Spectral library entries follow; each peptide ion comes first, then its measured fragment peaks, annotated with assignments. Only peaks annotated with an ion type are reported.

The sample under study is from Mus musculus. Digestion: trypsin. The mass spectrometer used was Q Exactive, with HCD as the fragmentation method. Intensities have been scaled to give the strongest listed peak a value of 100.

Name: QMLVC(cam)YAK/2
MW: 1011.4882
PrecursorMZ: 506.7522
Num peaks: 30
72.081 36 Imm-V
84.045 10 Imm-Q-NH3
84.082 14 Imm-K-NH3
86.097 100 Imm-L/I
101.071 12 a1
104.053 3 Imm-M
129.103 24 y1-H2O
130.087 13 y1-NH3
133.043 4 Imm-C(cam)
136.076 28 Imm-Y
147.113 21 y1
200.138 3 y2-H2O
201.123 4 y2-NH3
218.150 11 y2
232.111 8 a2
242.096 9 b2-H2O
260.108 7 b2
296.107 3 C(cam)Y-CO internal
324.100 3 C(cam)Y internal
355.178 3 b3-H2O
356.163 4 b3-NH3
373.191 3 b3
381.214 11 y3
454.250 3 b4-H2O
497.745 30 precursor-H2O 2+
541.244 34 y4
614.282 8 b5-H2O
640.312 22 y5
753.397 21 y6
777.343 3 b6-H2O
How sure: 0.99

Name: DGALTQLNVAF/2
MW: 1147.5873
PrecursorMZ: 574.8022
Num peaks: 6
86.097 85 Imm-L/I
120.081 93 Imm-F
166.086 100 y1
173.056 21 b2
237.124 14 y2
244.092 64 b3
How sure: 0.99

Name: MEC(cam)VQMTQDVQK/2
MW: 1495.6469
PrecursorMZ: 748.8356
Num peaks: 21
104.053 25 Imm-M
133.043 53 Imm-C(cam)
147.114 12 y1
232.112 57 C(cam)V-CO internal
233.097 51 a2
257.162 26 y2-H2O
258.146 25 y2-NH3
260.107 16 C(cam)V internal
261.091 66 b2
275.172 20 y2
374.242 17 y3
388.168 17 C(cam)VQ internal
421.121 99 b3
489.269 19 y4
617.326 27 y5
718.375 75 y6
849.409 100 y7
960.442 45 y8-NH3
977.466 57 y8
1076.528 17 y9
1236.570 24 y10
How sure: 0.99

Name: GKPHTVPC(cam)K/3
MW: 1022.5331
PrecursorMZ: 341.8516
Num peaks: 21
72.082 17 Imm-V
74.061 15 y1 2+
84.082 49 Imm-K-NH3
110.072 46 Imm-H
129.103 100 y1-H2O
130.087 11 y1-NH3
133.043 2 Imm-C(cam)
147.113 13 y1
169.096 3 b2-NH3
186.124 3 b2
210.622 2 b4 2+
289.133 2 y2-H2O
307.145 9 y2
362.186 9 y6-H2O 2+
371.191 5 y6 2+
404.197 29 y3
410.711 8 y7-H2O 2+
419.716 6 y7 2+
503.269 4 y4
586.308 3 y5-H2O
604.312 2 y5
How sure: 0.99